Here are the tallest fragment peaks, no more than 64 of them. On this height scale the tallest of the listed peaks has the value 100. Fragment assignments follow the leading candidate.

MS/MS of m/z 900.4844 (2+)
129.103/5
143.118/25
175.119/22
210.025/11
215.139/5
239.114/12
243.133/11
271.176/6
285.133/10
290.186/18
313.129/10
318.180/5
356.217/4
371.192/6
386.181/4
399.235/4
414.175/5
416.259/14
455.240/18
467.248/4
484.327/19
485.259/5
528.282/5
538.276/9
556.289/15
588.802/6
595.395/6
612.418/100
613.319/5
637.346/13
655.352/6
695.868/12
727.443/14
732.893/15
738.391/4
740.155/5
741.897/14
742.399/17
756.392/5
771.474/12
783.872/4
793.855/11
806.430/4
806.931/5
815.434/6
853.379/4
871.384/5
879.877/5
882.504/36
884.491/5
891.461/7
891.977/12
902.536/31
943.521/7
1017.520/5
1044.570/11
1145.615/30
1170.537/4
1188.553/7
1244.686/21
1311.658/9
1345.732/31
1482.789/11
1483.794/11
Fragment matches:
y1-H2O	129.103
a1	143.118
int. HT	239.114
int. FH	285.133
a2	290.186
b2	318.180
int. FHT	386.181
b3	455.240
b4-H2O	538.276
b4	556.289
y5-NH3	595.395
y5	612.418
b5-H2O	637.346
b5	655.352
y6	727.443
y13-H2O²⁺	732.893
b6-H2O	738.391
y13²⁺	741.897
y13²⁺ 13C	742.399
y14-H2O²⁺	806.430
y14-H2O²⁺ 13C	806.931
y14²⁺	815.434
prec-NH3²⁺	891.977
y8	943.521
y9	1044.570
y10	1145.615
b10-H2O	1170.537
b10	1188.553
y11	1244.686
y12	1345.732
y13	1482.789
y13 13C	1483.794
Assignment: (cam)-IFHTVTTTDDPVIRK
Probability correct: 0.90
Mods: carbamidomethylation on the N-terminus
Molecular formula: C80H130N22O25
Calculated mass: 1798.9577 Da
Precursor error: -1.9 ppm
Explained intensity: 61%
Bond coverage: 9 of 14
Protein: Eukaryotic translation initiation factor 3 subunit D (EIF3D, O15371)

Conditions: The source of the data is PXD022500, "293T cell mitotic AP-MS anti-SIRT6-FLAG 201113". Sampled organism(s): Homo sapiens. Sample details: strain: HEK293T; material: cells; treatment: paclitaxel (mitotic arrest); time: mitosis; medium: DMEM with 10% fetal bovine serum; extract: anti-FLAG immunoprecipitation, in-gel digest. Proteins were proteolysed with trypsin. The peptide ions were fragmented by HCD; the mass spectrometer was Q Exactive HF.